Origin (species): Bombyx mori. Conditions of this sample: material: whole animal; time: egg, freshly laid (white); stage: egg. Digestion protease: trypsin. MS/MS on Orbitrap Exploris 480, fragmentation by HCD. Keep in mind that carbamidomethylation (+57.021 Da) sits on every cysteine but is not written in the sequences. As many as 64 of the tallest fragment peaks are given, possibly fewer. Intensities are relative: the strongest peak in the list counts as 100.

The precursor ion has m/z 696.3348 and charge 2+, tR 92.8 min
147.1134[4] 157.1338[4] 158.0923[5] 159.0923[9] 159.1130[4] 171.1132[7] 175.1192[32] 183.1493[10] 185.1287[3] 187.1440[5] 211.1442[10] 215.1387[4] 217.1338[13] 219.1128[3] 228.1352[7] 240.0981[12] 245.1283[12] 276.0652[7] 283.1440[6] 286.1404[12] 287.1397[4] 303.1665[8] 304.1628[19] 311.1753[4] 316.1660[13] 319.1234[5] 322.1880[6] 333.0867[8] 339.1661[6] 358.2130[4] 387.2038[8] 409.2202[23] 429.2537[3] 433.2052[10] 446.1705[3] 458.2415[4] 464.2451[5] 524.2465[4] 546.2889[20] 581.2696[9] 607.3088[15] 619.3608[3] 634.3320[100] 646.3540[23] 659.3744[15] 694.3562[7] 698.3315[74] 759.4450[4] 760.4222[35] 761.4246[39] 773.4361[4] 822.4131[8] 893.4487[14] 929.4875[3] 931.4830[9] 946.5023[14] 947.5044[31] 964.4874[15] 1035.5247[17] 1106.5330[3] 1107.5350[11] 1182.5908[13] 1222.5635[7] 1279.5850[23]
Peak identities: y1 at 175.1192 | y2 at 304.1628 | y3 at 433.2052 | y4 at 546.2889 | y5 at 659.3744 | y6 at 760.4222 | y7 at 946.5023 | y8 at 1106.5330 | b2 at 171.1132 | b3 at 286.1404 | b4 at 446.1705 | y1-NH3 at 158.0923 | GDC internal at 333.0867 | imm(W) at 159.0923
Peptide: LGDCWTILEER, probability 99%
Modified residues: only the fixed ones
Precursor error: -0.0 ppm
Matched intensity: 23%
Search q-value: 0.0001
Species: Bombyx mori
Measured neutral mass: 1390.655 Da